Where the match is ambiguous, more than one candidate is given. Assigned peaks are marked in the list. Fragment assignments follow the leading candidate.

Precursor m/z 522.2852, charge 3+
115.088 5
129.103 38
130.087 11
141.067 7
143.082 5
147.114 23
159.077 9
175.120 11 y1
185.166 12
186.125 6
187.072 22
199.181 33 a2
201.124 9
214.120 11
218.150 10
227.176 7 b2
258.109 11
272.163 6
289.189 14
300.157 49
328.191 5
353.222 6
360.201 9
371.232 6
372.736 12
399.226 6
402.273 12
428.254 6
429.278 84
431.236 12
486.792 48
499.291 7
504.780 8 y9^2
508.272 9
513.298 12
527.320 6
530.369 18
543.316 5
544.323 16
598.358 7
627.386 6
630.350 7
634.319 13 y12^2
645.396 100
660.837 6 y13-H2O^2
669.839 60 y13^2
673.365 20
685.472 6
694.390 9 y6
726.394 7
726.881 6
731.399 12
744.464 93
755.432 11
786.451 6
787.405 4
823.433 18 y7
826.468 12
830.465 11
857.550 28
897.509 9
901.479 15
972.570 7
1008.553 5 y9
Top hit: LIAGSDGKESVYAVR (90%)
Molecular formula: C68H113N19O23
Calculated monoisotopic mass: 1563.8257 Da
Mass error: +5.2 ppm
Matched intensity: 16%
Bonds covered: 6 of 14
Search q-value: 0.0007
Protein's organism: Nitratidesulfovibrio vulgaris
Observed mass: 1563.834 Da
Stretches of unproven order: G4-D6, G7-K8, S10-V14
Likely co-fragmented peptide: ADLVDKIAAK [z=2] - y1 147.114, b2 187.072, y2 218.150, y3 289.189, b3 300.157, b4 399.226, y4 402.273, y5 530.369, y6 645.396, y7 744.464, b7 755.432, b8 826.468, y8 857.550, b9 897.509, y9 972.570

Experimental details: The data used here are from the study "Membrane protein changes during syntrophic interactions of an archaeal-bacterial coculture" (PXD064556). The study covers Nitratidesulfovibrio vulgaris str. Hildenborough and Methanococcus maripaludis S2. Recorded for this sample: material: whole cells; medium: CCMA medium, anaerobic, 37 °C; time: stationary phase. The peptides result from digestion with trypsin. MS instrument: Orbitrap Exploris 480 | fragmentation: HCD.